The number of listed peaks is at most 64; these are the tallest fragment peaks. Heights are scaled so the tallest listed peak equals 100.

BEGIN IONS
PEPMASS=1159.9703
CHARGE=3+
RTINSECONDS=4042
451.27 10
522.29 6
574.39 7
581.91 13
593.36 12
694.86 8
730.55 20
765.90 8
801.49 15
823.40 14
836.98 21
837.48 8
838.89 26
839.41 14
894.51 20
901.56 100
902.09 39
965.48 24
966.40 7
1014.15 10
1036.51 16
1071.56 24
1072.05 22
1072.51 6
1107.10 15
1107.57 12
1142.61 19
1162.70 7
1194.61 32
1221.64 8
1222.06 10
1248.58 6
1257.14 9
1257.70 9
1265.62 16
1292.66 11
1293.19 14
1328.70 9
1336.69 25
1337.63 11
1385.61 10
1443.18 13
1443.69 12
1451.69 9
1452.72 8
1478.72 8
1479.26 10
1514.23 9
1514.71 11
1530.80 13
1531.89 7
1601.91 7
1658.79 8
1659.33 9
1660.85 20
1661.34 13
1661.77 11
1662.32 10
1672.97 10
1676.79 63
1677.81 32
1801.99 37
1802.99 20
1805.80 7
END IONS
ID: [TMTpro]-LGVGVK[TMTpro]PEAAAAEPGADAAGTAAADDAAK[TMTpro] (99%)
Calculated mass: 3476.8933 Da
Cleavages seen: 19 of 28
Species: Streptomyces formicae
Measured neutral mass: 3476.889 Da
Residues whose order the peaks leave open: L1-V3, G4-K6, P7-E8, P14-A16, G20-T21
Peak labels: y1 451.27 | y2 522.29 | b3 574.39 | b6 2+ 581.91 | y3 593.36 | b8 2+ 694.86 | b9 2+ or b5 730.55 | b10 2+ 765.90 | b11 2+ 801.49 | y5 823.40 | b12 2+ 836.98 | y16 2+ 838.89 | y6 894.51 | b13 2+ 901.56 | y7 965.48 | y7 M+1 966.40 | b16 2+ 1014.15 | y8 1036.51 | b17 2+ 1071.56 | b18 2+ 1107.10 | b19 2+ 1142.61 | b6 1162.70 | y10 1194.61 | b21 2+ 1222.06 | b22 2+ 1257.14 | y11 1265.62 | b23 2+ 1293.19 | b24 2+ 1328.70 | y12 1336.69 | y12 M+1 1337.63 | b25 2+ 1385.61 | b26 2+ 1443.18 | y13 1451.69 | b27 2+ 1479.26 | b28 2+ 1514.71 | y28 2+ or b10 1530.80 | b11 1601.91 | y16-H2O 1658.79 | b12 1672.97 | y16 1676.79 | y16 M+1 1677.81 | b13 1801.99 | b13 M+1 1802.99 | y17 1805.80

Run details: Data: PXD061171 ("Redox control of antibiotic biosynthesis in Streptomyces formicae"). This one is from Streptomyces formicae. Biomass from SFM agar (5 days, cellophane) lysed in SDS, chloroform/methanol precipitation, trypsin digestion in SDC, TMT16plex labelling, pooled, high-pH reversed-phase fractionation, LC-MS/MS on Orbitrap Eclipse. Conditions of this sample: material: whole-cell biomass; medium: SFM agar; time: 5 days growth. Proteolysis: trypsin. Instrument: Orbitrap Eclipse, CID. Fragment tolerance: 0.5 m/z.